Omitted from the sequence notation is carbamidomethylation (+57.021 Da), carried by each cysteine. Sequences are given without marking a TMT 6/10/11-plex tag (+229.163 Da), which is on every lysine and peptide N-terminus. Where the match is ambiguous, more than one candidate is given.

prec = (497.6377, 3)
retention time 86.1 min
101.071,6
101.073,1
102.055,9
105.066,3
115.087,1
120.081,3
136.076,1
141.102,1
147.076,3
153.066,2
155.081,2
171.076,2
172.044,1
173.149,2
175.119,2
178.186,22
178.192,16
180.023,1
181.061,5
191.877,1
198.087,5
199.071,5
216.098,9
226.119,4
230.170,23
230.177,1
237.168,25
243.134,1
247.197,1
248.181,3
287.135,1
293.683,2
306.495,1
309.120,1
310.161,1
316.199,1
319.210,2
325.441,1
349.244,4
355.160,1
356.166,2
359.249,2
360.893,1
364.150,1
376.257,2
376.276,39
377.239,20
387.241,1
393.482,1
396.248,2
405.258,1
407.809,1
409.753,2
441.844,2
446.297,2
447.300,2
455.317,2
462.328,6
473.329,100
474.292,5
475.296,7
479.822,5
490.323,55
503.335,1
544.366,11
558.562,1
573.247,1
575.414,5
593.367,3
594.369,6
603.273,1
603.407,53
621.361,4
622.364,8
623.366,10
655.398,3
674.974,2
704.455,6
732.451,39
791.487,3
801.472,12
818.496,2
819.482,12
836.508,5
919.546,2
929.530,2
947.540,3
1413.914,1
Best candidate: FLLESQAPK, probability 99%
Chemical formula: C64[13C]8H117N13[15N]2O18
Explained intensity: 72%
Cleavages seen: 8 of 8
Source protein: Amine oxidase [copper-containing] 3 (AOC3, Q16853)
Neutral mass: 1489.891 Da
Peptide ends: one end was not made by the enzyme
Order not fixed by the main ion series: none
Annotation:
ion	m/z
imm(Q)	101.07
imm(E)	102.06
imm(F)	120.08
internal SQ-18	198.09
internal SQ	216.10
intact tag	230.17
y2^2	237.17
internal LE	243.13
internal SQA	287.14
a1	349.24
y1-17	359.25
y1	376.28
b1	377.24
y2-18	455.32
a2	462.33
y2	473.33
b2	490.32
y3	544.37
a3	575.41
b3	603.41
y4-17	655.40
a4	704.46
b4	732.45
a5	791.49
b5-18	801.47
b5	819.48
a6	919.55
b6-18	929.53
b6	947.54

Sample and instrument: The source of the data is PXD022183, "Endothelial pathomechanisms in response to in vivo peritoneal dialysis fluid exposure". Sample organism: Homo sapiens. Proteolysis was carried out with trypsin. Recorded with HCD fragmentation (instrument: Q Exactive).